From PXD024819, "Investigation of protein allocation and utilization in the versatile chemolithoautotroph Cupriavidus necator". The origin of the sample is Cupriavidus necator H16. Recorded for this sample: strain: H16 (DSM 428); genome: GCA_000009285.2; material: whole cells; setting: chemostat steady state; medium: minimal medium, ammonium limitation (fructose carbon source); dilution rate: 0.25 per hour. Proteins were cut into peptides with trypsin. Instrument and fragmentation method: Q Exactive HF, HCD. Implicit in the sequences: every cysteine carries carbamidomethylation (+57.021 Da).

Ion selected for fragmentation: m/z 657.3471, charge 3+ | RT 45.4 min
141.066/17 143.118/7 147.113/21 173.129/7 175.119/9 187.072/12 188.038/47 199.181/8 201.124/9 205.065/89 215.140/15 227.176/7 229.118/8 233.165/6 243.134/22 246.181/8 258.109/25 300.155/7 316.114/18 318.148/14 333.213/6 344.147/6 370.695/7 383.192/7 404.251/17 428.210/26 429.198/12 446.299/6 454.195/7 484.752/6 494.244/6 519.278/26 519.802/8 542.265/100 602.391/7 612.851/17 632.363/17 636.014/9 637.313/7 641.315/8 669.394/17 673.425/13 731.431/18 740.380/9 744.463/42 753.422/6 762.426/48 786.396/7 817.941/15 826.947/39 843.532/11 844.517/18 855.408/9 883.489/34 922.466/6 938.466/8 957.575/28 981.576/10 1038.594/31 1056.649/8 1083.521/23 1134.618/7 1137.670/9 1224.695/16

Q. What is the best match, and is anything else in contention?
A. GM[+15.9949]IEGEISVGHLVLN[+0.9840]GTVK (prob. 99%)

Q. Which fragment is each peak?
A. 147.11 = y1, 246.18 = y2, 404.25 = y4, 519.28 = y5, 632.36 = y6, 731.43 = y7, 844.52 = y8, 981.58 = y9, 1038.59 = y10, 519.80 = y10²⁺, 1137.67 = y11, 1224.70 = y12, 612.85 = y12²⁺, 669.39 = y13²⁺, 762.43 = y15²⁺, 826.95 = y16²⁺, 883.49 = y17²⁺, 205.07 = b2, 318.15 = b3, 753.42 = y15-H2O²⁺, 817.94 = y16-H2O²⁺, 141.07 = b2-CH4SO, 383.19 = b4-CH4SO, 636.01 = p-CH4SO³⁺, 173.13 = internal-IS-CO, 187.07 = internal-EG, 201.12 = internal-IS, 215.14 = internal-IE-CO, 229.12 = internal-LN[+0.9840], 243.13 = internal-IE, 300.16 = internal-IEG, 316.11 = internal-EGE, 429.20 = internal-IEGE